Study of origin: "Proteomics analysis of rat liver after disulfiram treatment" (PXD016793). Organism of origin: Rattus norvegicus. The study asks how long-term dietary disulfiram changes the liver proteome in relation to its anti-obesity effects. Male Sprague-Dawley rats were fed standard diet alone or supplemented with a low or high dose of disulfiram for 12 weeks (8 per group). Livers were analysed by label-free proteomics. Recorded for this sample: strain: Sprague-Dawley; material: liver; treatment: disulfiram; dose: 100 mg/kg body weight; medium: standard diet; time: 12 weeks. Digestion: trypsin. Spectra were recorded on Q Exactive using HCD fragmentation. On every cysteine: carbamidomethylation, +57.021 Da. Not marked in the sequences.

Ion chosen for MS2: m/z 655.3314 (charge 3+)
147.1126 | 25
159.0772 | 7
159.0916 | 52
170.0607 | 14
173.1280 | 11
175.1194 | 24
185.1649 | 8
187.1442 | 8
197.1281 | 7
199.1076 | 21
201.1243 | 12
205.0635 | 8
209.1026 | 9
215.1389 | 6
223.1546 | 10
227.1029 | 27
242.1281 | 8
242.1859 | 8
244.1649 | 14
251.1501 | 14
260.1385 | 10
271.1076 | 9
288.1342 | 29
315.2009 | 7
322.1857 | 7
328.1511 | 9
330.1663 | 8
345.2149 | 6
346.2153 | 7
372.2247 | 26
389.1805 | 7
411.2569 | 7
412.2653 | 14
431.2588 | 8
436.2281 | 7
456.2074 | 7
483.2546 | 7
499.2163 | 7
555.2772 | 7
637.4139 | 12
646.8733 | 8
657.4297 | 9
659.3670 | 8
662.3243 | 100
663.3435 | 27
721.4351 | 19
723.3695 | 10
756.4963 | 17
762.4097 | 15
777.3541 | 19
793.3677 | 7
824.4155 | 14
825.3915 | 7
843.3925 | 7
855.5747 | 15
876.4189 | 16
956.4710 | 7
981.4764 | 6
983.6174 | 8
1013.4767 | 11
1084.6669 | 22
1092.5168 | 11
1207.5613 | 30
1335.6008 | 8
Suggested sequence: WTIDLKN[+0.9840]GSGEVYQGPAK
Posterior probability: 0.85
Other candidates: none close
PTMs: deamidation on N7 | Monoisotopic mass: 1962.9687 Da | Explained intensity: 31% | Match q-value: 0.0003 | Taxon: Rattus norvegicus | Precursor neutral mass: 1962.972 Da | Order not fixed by the main ion series: W1-T2, I3-K6, G8-E11, Y13-Q14, P16-A17
Assigned peaks: W immonium (159.0916), y12 (1207.5613), b2 (288.1342), y6 (663.3435), y4 (372.2247), y1 (147.1126), y7 (762.4097), y2-NH3 (201.1243), y11 (1092.5168), a2 (260.1385), y5-NH3²⁺ (242.1281), internal-TID (330.1663), y5-NH3 (483.2546), b15²⁺ (825.3915), y3 (315.2009)